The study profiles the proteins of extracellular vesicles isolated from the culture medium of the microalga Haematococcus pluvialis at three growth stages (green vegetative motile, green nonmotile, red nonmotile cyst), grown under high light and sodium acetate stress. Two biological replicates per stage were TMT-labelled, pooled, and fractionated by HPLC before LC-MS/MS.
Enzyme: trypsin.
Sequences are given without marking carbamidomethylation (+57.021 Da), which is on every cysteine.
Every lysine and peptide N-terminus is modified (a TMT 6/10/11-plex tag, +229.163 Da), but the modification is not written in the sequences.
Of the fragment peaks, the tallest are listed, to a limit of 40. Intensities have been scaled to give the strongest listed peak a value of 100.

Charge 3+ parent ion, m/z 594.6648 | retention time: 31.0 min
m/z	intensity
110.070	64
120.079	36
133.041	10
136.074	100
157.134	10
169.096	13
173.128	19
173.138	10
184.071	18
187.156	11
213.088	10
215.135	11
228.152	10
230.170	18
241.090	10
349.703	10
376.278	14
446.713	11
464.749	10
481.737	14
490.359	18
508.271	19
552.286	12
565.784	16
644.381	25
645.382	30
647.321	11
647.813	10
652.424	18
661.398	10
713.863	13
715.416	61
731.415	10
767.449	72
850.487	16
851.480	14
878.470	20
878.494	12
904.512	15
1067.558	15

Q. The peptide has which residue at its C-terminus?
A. Lysine [K].

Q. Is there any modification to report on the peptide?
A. None to report.

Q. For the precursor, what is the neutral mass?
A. (m/z − 1.00728) × 3 = 1780.973 Da.

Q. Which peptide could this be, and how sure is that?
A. AETIAYHDYLK
Estimated probability: 0.99

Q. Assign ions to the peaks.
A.
| m/z | ion |
|---|---|
| 110.070 | imm. H |
| 136.074 | imm. Y |
| 230.170 | cleaved tag |
| 376.278 | y(1) |
| 508.271 | b(7)^2 |
| 565.784 | b(8)^2 |
| 644.381 | b(4) |
| 647.321 | b(9)^2 |
| 652.424 | y(3) |
| 715.416 | b(5) |
| 767.449 | y(4) |
| 850.487 | a(6) |
| 878.494 | b(6) |
| 904.512 | y(5) |
| 1067.558 | y(6) |

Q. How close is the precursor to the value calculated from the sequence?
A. We calculate m/z 594.6661, so the error is -2.2 ppm.